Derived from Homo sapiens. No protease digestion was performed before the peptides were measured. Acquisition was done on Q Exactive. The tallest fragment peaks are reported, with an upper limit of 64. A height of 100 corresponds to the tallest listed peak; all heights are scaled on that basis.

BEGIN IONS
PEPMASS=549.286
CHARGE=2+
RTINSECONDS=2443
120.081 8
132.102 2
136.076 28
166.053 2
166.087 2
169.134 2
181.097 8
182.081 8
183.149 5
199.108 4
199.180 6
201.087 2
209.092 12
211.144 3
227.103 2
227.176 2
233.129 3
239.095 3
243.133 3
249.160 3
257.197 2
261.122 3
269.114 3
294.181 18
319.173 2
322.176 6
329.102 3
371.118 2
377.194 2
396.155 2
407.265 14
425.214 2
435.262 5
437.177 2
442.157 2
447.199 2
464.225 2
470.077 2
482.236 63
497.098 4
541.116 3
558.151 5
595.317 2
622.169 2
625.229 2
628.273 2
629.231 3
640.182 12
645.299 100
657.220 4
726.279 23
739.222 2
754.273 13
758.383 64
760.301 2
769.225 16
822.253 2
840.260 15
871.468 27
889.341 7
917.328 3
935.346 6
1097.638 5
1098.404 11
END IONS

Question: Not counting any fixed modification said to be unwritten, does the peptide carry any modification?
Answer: The answer is no.

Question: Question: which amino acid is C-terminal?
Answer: Tyrosine (Y).

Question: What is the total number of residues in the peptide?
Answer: 9 residues.

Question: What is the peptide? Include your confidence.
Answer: EPILYGRSY
Conf.: high

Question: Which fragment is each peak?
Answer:
mz,ion
182.08,y1
269.11,y2
425.21,y3
482.24,y4
645.30,y5
758.38,y6
871.47,y7
227.10,b2
464.23,y4-H2O
628.27,y5-NH3
209.09,b2-H2O
322.18,b3-H2O
435.26,b4-H2O
199.11,a2
183.15,PI-CO internal
199.18,IL-CO internal
211.14,PI internal
227.18,IL internal
377.19,YGR internal
136.08,immonium Y